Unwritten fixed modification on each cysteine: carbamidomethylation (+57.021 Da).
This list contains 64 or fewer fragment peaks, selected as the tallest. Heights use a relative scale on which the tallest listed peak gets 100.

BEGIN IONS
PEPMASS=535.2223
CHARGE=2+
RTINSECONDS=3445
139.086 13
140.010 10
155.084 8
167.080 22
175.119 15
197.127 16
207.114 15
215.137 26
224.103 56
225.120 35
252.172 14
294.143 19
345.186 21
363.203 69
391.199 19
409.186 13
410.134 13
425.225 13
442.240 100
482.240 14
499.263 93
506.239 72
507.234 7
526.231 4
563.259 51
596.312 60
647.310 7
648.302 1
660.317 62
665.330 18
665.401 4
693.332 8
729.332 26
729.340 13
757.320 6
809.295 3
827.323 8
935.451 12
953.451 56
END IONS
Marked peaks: 175.12 = y1+, 215.14 = a2+, 225.12 = b2-H2O+, 345.19 = y3-CH4SO+, 409.19 = y3+, 410.13 = b3+, 442.24 = y4-CH4SO+, 499.26 = y5-CH4SO+, 506.24 = y4+, 563.26 = y5+, 596.31 = y6-CH4SO+, 660.32 = y6+, 729.33 = y7-H3PO4+, 809.30 = y7-H2O+, 827.32 = y7+
Top candidate: ELS(ph)PGPSM(ox)R
Certainty: high, 99%
Also possible: none found
Formula: C40H69N12O18PS | Theoretical neutral mass: 1068.4311 Da

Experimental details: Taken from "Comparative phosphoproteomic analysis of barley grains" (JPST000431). Recorded for this sample: organism: Hordeum vulgare; material: seed embryo; extract: phosphopeptide enrichment (HAMMOC). Proteolytic enzyme: trypsin. Measurements were performed with TripleTOF 5600 as the instrument.